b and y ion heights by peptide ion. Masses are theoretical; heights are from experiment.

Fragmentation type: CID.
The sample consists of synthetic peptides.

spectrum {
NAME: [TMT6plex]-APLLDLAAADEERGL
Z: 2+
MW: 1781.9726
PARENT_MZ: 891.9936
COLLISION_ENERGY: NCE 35
peak_mz;norm. int.;annotation
301.207;250;b1
345.224;80;y3
398.260;30;b2
430.709;10;y8^2
474.267;300;y4
511.344;110;b3
603.310;910;y5
624.428;140;b4
693.367;10;y13^2
718.337;220;y6
739.455;1000;b5
741.894;90;y14^2
789.374;150;y7
797.936;250;b13^2
826.446;600;b14^2
852.539;210;b6
860.411;550;y8
923.576;260;b7
931.448;190;y9
994.613;260;b8
1044.532;870;y10
1065.651;210;b9
1159.559;210;y11
1180.677;780;b10
1272.643;90;y12
1309.720;190;b11
1385.727;30;y13
1438.763;70;b12
1482.780;800;y14
}

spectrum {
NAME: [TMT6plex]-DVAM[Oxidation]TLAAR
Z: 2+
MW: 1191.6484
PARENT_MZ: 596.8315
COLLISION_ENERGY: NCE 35
peak_mz;norm. int.;annotation
175.119;150;y1
246.156;50;y2
317.193;190;y3
345.197;1000;b1
424.737;60;y8^2
430.277;600;y4
444.266;440;b2
515.303;270;b3
531.325;150;y5
662.338;140;b4
678.360;130;y6
749.397;360;y7
763.386;370;b5
848.466;650;y8
876.470;370;b6
947.507;530;b7
1018.544;520;b8
}

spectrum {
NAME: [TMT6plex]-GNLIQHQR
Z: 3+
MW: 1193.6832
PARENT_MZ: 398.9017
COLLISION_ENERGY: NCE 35
peak_mz;norm. int.;annotation
175.119;146;y1
220.622;122;y3^2
284.651;73;y4^2
287.192;49;b1
303.178;220;y2
341.193;171;y5^2
440.236;512;y3
446.764;146;b6^2
454.757;24;y7^2
510.793;73;b7^2
514.319;1000;b3
568.295;781;y4
627.403;220;b4
681.379;24;y5
755.461;73;b5
}

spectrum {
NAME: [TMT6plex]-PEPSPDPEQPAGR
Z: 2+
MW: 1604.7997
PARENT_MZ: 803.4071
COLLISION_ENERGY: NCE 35
peak_mz;norm. int.;annotation
400.230;20;y4
456.266;150;b2
528.289;80;y5
640.350;30;b4
737.403;20;b5
754.384;1000;y7
852.430;870;b6
966.464;10;y9
1078.525;60;b8
1150.549;120;y11
1206.584;30;b9
}

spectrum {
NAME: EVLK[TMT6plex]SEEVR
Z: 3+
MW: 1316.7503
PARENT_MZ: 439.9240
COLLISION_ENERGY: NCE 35
peak_mz;norm. int.;annotation
175.119;111;y1
202.119;25;y3^2
229.118;74;b2
274.187;148;y2
310.156;210;y5^2
342.202;123;b3
350.234;123;b4^2
393.750;74;b5^2
403.230;704;y3
458.271;99;b6^2
488.785;629;y6^2
522.792;86;b7^2
532.273;321;y4
545.327;679;y7^2
572.327;86;b8^2
594.861;161;y8^2
619.305;1000;y5
}

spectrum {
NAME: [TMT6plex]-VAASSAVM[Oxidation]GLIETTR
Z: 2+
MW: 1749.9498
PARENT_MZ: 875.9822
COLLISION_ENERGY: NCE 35
peak_mz;norm. int.;annotation
329.239;500;b1
400.276;1000;b2
471.313;500;b3
558.345;500;b4
716.414;500;b6
789.446;500;y7
815.482;1000;b7
1280.651;500;y12
1351.689;500;y13
1422.726;1000;y14
}

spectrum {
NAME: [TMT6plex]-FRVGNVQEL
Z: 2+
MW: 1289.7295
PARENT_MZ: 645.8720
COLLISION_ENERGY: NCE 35
peak_mz;norm. int.;annotation
377.239;30;b1
389.203;20;y3
402.240;130;b5^2
451.774;100;b6^2
457.756;10;y8^2
515.803;840;b7^2
533.340;70;b2
580.325;1000;b8^2
602.314;10;y5
689.430;30;b4
758.404;20;y7
803.473;70;b5
902.541;130;b6
914.505;60;y8
1030.599;140;b7
1159.642;20;b8
}

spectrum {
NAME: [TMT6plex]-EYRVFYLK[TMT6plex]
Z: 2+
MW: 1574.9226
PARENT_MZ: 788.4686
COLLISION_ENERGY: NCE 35
peak_mz;norm. int.;annotation
359.213;50;b1
376.276;150;y1
400.249;10;y4^2
489.360;70;y2
522.276;10;b2
527.834;20;y6^2
544.292;10;b6^2
600.834;60;b7^2
609.366;1000;y7^2
652.423;60;y3
678.377;50;b3
799.492;40;y4
898.560;90;y5
924.514;30;b5
1087.577;20;b6
1200.661;120;b7
1217.724;40;y7
}

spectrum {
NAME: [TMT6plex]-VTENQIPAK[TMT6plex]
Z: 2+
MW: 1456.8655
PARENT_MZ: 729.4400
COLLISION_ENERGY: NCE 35
peak_mz;norm. int.;annotation
329.239;100;b1
376.276;160;y1
430.286;60;b2
447.313;30;y2
544.366;1000;y3
559.329;120;b3
657.450;160;y4
673.372;80;b4
785.508;40;y5
801.430;320;b5
899.551;130;y6
914.514;640;b6
1011.567;20;b7
1028.594;50;y7
1082.604;60;b8
1129.641;200;y8
}

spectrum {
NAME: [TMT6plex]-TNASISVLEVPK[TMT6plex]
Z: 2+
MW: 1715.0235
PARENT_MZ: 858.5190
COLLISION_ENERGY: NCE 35
peak_mz;norm. int.;annotation
331.218;30;b1
376.276;130;y1
445.261;50;b2
473.328;1000;y2
516.298;80;b3
572.397;190;y3
603.330;180;b4
701.440;130;y4
716.414;190;b5
803.446;170;b6
814.524;200;y5
902.514;190;b7
913.592;60;y6
1000.624;200;y7
1015.599;210;b8
1113.708;50;y8
1144.641;510;b9
1200.740;60;y9
1243.710;470;b10
1271.777;30;y10
1385.820;30;y11
}